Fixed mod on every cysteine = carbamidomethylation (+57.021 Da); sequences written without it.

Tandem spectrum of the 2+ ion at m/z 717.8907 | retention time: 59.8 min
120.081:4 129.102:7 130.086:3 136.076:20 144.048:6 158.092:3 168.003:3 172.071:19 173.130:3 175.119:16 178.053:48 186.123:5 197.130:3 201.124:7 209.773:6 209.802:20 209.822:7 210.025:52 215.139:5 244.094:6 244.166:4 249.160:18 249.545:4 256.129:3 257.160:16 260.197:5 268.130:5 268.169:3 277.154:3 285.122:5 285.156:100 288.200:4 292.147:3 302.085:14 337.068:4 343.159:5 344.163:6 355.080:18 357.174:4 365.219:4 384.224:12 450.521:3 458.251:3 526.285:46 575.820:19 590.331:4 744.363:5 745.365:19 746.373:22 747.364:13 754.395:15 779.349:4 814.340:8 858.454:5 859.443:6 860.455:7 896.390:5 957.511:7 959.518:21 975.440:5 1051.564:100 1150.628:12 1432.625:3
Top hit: NGIVPSIGHSNALR (highly likely)
Molecular formula: C61H103N21O19
Monoisotopic mass: 1433.7739 Da
Backbone bonds with an ion: 6 of 13
Source protein: N-acetylglucosamine-6-phosphate deacetylase (BSQ49_02670, A0A3Q8CJT8)
Residues: 187-200
Protein's organism: Liquorilactobacillus hordei
Measured neutral mass: 1433.767 Da
Residues the ladder does not order: N1-G2, P5-I7, G8-A12
Fragment annotation:
175.12	y1
288.20	y2
754.40	y7
1051.56	y10
526.29	y10(2+)
1150.63	y11
575.82	y11(2+)
172.07	b2
285.16	b3
384.22	b4
158.09	y1-NH3
268.13	b3-NH3
858.45	b9-NH3
257.16	a3
173.13	int(SI-CO)
197.13	int(VP)
201.12	int(SI)

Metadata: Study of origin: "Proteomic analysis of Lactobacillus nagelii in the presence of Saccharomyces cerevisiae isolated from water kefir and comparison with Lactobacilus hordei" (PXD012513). Sample details: organism: Liquorilactobacillus hordei; strain: TMW 1.1822; material: whole culture cells; treatment: none (single culture); time: 10 hour; medium: water kefir medium. Cleaved with trypsin. Note that the data were acquired on Q Exactive HF with HCD fragmentation.